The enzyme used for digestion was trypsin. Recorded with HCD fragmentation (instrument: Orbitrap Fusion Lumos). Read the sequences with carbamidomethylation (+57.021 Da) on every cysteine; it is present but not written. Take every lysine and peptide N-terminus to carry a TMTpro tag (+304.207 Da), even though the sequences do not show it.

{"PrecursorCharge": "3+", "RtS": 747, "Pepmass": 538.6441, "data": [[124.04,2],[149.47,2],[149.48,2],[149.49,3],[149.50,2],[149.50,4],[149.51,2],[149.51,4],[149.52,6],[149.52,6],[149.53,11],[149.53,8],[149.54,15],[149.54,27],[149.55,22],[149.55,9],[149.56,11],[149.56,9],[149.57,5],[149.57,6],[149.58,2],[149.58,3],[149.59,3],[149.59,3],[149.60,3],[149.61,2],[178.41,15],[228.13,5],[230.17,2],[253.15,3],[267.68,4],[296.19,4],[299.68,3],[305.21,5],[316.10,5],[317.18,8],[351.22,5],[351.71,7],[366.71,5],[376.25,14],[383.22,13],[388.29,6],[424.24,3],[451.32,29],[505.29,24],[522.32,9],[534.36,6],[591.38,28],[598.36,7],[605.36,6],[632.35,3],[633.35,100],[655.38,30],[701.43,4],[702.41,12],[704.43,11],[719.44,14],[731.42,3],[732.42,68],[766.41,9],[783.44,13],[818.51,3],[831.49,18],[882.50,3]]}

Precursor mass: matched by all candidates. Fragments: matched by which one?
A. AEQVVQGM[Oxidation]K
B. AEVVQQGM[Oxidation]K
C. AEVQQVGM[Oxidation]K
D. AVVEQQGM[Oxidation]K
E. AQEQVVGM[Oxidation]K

Final answer: A, AEQVVQGM[Oxidation]K. Compare the matched b and y ions: 11 for A, 8 for B, 8 for C, 7 for D and 6 for E.

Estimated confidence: 0.99
Explained peaks:
228.13 → QV internal
267.68 → y2-CH4SO(2+)
299.68 → y2(2+)
305.21 → cleaved tag
376.25 → b1
451.32 → y1
505.29 → b2
534.36 → y2-CH4SO
591.38 → y3-CH4SO
598.36 → y2
605.36 → a3
633.35 → b3
655.38 → y3
704.43 → a4
719.44 → y4-CH4SO
732.42 → b4
766.41 → y4-NH3
783.44 → y4
818.51 → y5-CH4SO
831.49 → b5
882.50 → y5